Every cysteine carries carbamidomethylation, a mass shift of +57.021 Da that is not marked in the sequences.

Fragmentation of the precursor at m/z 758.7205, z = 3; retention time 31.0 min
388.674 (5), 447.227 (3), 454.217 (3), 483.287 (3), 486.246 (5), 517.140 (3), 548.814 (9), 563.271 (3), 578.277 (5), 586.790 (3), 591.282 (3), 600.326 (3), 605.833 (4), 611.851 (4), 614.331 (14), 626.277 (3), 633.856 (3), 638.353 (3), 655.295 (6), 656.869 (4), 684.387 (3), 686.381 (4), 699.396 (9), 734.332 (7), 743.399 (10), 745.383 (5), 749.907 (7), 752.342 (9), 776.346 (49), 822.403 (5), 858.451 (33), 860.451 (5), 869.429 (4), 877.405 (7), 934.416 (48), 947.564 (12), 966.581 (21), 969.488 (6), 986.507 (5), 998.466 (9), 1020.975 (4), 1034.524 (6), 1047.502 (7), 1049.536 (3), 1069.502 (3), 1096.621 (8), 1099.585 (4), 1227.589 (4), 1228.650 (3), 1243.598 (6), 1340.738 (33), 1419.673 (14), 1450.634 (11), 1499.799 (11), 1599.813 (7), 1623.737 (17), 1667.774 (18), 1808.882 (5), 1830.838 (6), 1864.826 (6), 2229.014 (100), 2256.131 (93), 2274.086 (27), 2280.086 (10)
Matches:
1. LGLKPNQTLMMLGTPSGDSASR | 0.90
Calculated mass: 2273.1508 Da | Error: -4.9 ppm | Taxon: Periconia digitata | Neutral mass: 2273.140 Da | Residues the ladder does not order: L1-L9, P15-R22
Annotated peaks: 388.674 is y8(2+); 483.287 is b9(2+); 548.814 is b10(2+); 614.331 is b11(2+); 655.295 is y13(2+); 699.396 is b13(2+); 749.907 is b14(2+); 776.346 is y8; 877.405 is y9; 934.416 is y10; 947.564 is b9-18; 1047.502 is y11; 1096.621 is b10; 1340.738 is b12

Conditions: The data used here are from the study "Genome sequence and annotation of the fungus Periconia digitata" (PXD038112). The sample was obtained from Periconia digitata. Sample conditions: strain: Y3 (CNCM I-4278); material: mycelium. Digestion enzyme: trypsin. Source instrument: timsTOF Pro.